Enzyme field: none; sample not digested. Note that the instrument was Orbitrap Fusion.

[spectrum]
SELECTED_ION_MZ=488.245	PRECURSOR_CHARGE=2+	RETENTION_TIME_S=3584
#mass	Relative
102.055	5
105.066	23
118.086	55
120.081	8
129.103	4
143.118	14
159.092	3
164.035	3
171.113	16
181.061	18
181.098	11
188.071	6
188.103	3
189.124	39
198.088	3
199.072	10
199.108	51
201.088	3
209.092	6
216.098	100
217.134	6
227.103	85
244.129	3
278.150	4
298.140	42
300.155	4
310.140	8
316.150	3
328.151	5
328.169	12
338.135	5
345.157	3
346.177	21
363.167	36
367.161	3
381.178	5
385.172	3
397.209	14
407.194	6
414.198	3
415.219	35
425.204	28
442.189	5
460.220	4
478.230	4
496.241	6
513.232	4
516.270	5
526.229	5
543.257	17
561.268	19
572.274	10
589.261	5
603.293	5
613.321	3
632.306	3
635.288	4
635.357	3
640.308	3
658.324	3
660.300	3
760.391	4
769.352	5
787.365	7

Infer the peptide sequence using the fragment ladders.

The precursor at m/z 488.245, charge 2+, has a neutral mass of 974.475 Da.

Series: y; read from: C-terminus; start: water plus a proton (19.018):
y1 118.086: +99.068 = V
y2 189.124: +71.038 = A
y4 415.219: +226.095 = possibly E + P (order not shown)
y5 516.270: +101.051 = T
y6 613.321: +97.051 = P
y7 760.391: +147.070 = F
Mass difference, last y ion to MH+: 215.09 = possibly N + T, or Q + S (order not shown)

b fragments, read from the N-terminus, starting with one proton (1.007):
b2 216.098: +215.091 = possibly N + T, or Q + S (order not shown)
b3 363.167: +147.069 = F
b4 460.220: +97.053 = P
b5 561.268: +101.048 = T
b6 658.324: +97.056 = P
b7 787.365: +129.041 = E
Step from the last b ion to MH+ less water: 170.11 = possibly A + V, or G + L/I (order not shown)

What the steps support is <215.091>FPTPEAV; they leave the rest open.

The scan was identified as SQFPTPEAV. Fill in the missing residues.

- SQ: calculated 215.091, observed 215.091
The peptide's calculated mass is 974.471 Da.

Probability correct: 99%
Annotated peaks: 102.055 is imm E; 118.086 is y1; 120.081 is imm F; 171.113 is y2-H2O; 181.098 is internal-PT-H2O; 188.103 is a2; 189.124 is y2; 198.088 is b2-H2O; 199.072 is b2-NH3; 199.108 is internal-PT; 201.088 is internal-EA; 209.092 is internal-PE-H2O; 216.098 is b2; 227.103 is internal-PE; 298.140 is internal-PEA; 300.155 is y3-H2O; 310.140 is internal-TPE-H2O; 328.151 is internal-TPE; 328.169 is internal-FPT-H2O; 345.157 is b3-H2O; 346.177 is internal-FPT; 363.167 is b3; 397.209 is y4-H2O; 415.219 is y4; 425.204 is internal-PTPE; 460.220 is b4; 496.241 is internal-PTPEA; 516.270 is y5; 543.257 is b5-H2O; 561.268 is b5; 613.321 is y6; 640.308 is b6-H2O; 658.324 is b6; 760.391 is y7; 769.352 is b7-H2O; 787.365 is b7